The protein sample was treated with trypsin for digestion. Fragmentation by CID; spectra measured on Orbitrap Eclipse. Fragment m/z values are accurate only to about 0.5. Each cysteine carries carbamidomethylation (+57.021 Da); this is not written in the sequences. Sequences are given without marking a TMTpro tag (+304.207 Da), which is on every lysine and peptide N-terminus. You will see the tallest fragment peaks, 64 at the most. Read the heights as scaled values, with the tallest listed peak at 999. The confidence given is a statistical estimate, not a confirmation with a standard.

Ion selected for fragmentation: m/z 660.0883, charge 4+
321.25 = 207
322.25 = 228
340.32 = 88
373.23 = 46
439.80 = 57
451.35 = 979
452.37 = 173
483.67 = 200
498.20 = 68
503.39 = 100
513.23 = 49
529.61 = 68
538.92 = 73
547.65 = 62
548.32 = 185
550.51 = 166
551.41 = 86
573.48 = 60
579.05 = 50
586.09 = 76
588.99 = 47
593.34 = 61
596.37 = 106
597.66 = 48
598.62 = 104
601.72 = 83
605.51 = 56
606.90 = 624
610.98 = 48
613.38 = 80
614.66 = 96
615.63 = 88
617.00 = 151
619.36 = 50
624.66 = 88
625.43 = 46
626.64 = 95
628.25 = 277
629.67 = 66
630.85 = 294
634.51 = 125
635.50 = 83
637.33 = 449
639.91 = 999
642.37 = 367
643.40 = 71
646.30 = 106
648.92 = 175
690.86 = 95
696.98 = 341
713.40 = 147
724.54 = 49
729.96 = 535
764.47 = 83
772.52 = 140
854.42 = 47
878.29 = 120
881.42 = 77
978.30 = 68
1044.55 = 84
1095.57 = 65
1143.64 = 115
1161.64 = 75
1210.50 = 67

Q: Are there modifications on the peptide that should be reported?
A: No modification to report.

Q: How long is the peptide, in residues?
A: Residues: 15.

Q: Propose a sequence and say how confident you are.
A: NSQEDSEDSEDKDVK [99%]

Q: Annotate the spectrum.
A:
- y1, 451.35
- y1 isotope, 452.37
- b7-H2O^2, 538.92
- y2, 550.51
- b8-H2O^2, 596.37
- b8^2, 605.51
- y5^2, 606.90
- b3, 634.51
- b9-H2O^2, 639.91
- b9^2, 648.92
- b10^2, 713.40
- y8^2, 772.52
- b5, 878.29
- b13^2, 1044.55

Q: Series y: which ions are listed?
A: y1, y2, y5 and y8.

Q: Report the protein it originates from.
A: Nuclear ubiquitous casein and cyclin-dependent kinase substrate 1 (NUCKS1, Q9H1E3), residues 53 to 67.

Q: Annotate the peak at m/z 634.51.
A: You are looking at b3 at m/z 634.51, which corresponds to the first 3 residues (NSQ), charge 1+.